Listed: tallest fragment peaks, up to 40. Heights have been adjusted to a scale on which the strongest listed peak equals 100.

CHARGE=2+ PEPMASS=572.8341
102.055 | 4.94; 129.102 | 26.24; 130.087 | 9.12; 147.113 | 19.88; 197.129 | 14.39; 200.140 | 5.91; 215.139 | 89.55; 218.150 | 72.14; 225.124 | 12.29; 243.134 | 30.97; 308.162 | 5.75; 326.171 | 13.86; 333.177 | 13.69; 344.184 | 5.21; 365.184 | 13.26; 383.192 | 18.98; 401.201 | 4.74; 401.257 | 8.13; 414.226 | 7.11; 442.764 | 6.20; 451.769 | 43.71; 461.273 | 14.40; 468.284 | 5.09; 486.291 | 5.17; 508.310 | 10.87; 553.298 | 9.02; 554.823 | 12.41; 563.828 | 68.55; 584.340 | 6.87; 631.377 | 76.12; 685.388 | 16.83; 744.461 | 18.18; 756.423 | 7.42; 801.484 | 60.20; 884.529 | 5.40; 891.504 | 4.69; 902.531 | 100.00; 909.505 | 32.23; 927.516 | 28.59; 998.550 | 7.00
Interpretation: ELTGLGLKDAK
Confidence in the match: almost certain
Mods: none | Theoretical neutral mass: 1143.6499 Da | Precursor error: +3.2 ppm | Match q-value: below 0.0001 | Source protein: Large ribosomal subunit protein bL12 (rplL, F0RA31) | Observed mass: 1143.654 Da
Matched peaks: a1 = 102.055 | y1-H2O = 129.102 | y1-NH3 = 130.087 | y1 = 147.113 | y2-H2O = 200.140 | a2 = 215.139 | y2 = 218.150 | b2-H2O = 225.124 | b2 = 243.134 | b3-H2O = 326.171 | y3 = 333.177 | b3 = 344.184 | b4-H2O = 383.192 | b4 = 401.201 | y9-H2O++ = 442.764 | y9++ = 451.769 | y4 = 461.273 | y10++ = 508.310 | b6-H2O = 553.298 | precursor-H2O++ = 563.828 | y6 = 631.377 | y7 = 744.461 | y8 = 801.484 | y9-H2O = 884.529 | y9 = 902.531 | b9-H2O = 909.505 | b9 = 927.516 | b10 = 998.550

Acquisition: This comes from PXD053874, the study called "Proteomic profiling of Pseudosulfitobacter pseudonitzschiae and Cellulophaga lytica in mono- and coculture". The study covers Cellulophaga lytica and Pseudosulfitobacter pseudonitzschiae. Conditions of this sample: material: cells from agar colonies; medium: RMAR agar (1.2% agar). Proteins were digested with trypsin. MS instrument: Orbitrap Exploris 480 | fragmentation: HCD.